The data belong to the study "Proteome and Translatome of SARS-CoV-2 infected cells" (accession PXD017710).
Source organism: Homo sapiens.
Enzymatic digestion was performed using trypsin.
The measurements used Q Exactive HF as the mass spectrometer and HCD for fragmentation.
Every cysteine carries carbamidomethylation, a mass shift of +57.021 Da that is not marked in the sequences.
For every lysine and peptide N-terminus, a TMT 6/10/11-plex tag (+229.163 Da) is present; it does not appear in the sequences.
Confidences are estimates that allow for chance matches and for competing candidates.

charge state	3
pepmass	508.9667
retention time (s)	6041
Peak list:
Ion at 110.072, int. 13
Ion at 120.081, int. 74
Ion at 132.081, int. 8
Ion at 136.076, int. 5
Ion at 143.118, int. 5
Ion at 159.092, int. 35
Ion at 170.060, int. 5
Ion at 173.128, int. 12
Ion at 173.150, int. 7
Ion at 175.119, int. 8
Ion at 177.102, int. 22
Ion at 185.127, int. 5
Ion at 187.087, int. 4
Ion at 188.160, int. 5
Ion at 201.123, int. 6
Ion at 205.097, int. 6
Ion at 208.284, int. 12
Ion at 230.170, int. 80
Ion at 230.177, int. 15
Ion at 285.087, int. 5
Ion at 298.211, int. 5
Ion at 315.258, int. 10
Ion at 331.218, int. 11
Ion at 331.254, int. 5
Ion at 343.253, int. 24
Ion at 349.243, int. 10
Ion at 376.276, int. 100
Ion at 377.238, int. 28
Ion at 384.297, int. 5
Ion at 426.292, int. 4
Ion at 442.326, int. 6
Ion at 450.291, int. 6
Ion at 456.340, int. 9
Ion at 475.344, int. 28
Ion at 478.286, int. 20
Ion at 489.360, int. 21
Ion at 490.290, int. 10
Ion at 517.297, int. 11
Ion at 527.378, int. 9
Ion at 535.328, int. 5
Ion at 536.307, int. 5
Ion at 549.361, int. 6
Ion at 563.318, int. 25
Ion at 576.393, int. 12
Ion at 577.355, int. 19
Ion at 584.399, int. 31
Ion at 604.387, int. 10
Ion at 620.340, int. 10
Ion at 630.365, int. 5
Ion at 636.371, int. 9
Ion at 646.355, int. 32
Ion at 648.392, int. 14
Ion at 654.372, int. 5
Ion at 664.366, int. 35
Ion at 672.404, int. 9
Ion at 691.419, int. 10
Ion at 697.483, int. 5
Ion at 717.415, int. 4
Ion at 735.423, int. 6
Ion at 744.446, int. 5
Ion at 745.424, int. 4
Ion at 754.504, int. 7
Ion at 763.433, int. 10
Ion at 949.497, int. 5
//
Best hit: FWTVADTVK (confidence 99%)
Modifications: only the fixed ones; Elemental formula: C67[13C]8H115N13[15N]2O18; Theoretical neutral mass: 1523.8754 Da; Explained intensity: 56%; From protein: Midasin (MDN1, Q9NU22); Residues: 2727-2735; Organism: Homo sapiens; Measured neutral mass: 1523.878 Da
Peak labels: 120.081 = imm. F; 159.092 = imm. W; 173.128 = int. TV-CO; 201.123 = int. TV; 230.170 = intact tag; 349.243 = a_1; 376.276 = y_1; 377.238 = b_1; 475.344 = y_2; 535.328 = a_2; 563.318 = b_2; 576.393 = y_3; 636.371 = a_3; 646.355 = b_3-H2O; 664.366 = b_3; 691.419 = y_4; 744.446 = y_5-H2O; 745.424 = b_4-H2O; 763.433 = b_4; 949.497 = b_6